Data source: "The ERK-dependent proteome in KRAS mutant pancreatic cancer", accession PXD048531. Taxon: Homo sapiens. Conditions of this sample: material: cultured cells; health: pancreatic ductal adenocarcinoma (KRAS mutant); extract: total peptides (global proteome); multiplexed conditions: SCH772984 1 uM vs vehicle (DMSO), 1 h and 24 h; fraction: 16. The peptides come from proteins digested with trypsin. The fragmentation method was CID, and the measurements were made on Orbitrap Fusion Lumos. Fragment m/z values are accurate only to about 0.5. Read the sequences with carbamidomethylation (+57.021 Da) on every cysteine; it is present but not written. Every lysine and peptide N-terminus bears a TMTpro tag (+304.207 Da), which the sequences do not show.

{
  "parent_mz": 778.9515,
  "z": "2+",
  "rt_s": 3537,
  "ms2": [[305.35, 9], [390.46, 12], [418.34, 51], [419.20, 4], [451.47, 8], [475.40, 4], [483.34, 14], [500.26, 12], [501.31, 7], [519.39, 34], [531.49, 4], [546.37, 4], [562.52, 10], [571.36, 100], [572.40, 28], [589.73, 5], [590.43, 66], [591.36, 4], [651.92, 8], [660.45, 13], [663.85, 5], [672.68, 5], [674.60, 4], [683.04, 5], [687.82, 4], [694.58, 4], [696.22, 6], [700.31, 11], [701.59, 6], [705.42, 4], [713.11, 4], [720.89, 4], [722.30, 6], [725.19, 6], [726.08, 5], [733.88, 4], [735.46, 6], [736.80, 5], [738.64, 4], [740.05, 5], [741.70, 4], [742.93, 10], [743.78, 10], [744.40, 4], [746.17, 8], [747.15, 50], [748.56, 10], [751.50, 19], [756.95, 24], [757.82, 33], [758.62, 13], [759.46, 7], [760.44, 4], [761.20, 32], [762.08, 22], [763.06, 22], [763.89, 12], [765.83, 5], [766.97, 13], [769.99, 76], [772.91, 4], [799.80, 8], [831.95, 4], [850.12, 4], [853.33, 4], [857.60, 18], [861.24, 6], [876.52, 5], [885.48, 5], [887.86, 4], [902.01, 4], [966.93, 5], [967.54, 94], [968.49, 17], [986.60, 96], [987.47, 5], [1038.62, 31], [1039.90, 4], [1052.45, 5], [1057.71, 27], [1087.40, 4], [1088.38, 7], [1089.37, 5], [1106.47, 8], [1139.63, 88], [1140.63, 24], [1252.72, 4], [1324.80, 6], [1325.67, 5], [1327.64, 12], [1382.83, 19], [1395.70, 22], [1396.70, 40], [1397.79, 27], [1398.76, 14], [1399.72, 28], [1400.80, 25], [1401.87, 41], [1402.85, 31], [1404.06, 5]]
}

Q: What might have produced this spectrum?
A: LTAPAVEAPVER
Conf.: very strong
Competing matches: none in contention

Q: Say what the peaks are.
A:
571.36	y5+
986.60	b7+
967.54	y9+
1139.63	y11+
769.99	precursor-H2O++
590.43	b3+
418.34	b1+
519.39	b2+
1038.62	y10+
1057.71	b8+
1140.63	y11+ isotope
1382.83	b11+
857.60	b6+
968.49	y9+ isotope
483.34	y4-NH3+
390.46	a1+
500.26	y4+
700.31	y6+
562.52	a3+
987.47	b7+ isotope
419.20	b1+ isotope
591.36	b3+ isotope